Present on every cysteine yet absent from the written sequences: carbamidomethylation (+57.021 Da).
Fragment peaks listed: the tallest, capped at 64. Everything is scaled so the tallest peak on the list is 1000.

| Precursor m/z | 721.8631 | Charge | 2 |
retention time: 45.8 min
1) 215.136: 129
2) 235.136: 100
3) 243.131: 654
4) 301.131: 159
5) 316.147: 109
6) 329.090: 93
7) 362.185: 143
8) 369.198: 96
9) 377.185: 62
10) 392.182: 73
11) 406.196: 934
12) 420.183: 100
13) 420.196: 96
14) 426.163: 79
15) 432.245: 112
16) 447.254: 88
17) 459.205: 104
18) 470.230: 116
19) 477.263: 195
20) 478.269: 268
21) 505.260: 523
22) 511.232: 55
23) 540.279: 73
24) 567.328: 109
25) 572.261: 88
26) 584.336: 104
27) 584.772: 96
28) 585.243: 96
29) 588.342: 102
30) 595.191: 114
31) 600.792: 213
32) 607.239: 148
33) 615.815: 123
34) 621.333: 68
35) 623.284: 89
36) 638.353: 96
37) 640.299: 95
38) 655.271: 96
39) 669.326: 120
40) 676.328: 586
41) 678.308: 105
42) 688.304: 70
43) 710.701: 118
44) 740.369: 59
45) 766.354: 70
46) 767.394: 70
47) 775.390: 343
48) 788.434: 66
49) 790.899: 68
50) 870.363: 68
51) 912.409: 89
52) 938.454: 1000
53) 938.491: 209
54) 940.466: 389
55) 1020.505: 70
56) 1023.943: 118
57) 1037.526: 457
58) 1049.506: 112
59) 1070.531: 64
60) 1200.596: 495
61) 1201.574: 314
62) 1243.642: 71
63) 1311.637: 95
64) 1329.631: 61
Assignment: LEYVYVNDNVSK
Certainty: 99%
Molecular formula: C65H99N15O22
Cleavages seen: 7 of 11
Species: Flavobacterium johnsoniae
Precursor neutral mass: 1441.712 Da
Residues the ladder does not order: N7-D8, N9-K12
Fragment matches: 938.45 -> y8 | 406.20 -> b3 | 243.13 -> b2 | 676.33 -> y6 | 505.26 -> b4 | 1200.60 -> y10 | 1037.53 -> y9 | 775.39 -> y7 | 600.79 -> y10++ | 215.14 -> a2 | 1311.64 -> y11-H2O | 447.25 -> y4 | 392.18 -> int(EYV) | 767.39 -> b6 | 1020.51 -> y9-NH3 | 1329.63 -> y11

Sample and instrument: The material is from Flavobacterium johnsoniae. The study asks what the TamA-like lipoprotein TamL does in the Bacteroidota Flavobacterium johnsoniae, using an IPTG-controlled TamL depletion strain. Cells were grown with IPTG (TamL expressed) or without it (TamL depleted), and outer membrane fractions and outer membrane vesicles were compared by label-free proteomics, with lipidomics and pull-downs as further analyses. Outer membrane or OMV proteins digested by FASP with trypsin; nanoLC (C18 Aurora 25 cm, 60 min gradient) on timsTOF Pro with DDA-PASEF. Recorded for this sample: medium: CYE medium. Proteins were proteolysed with trypsin. MS/MS acquired on timsTOF Pro.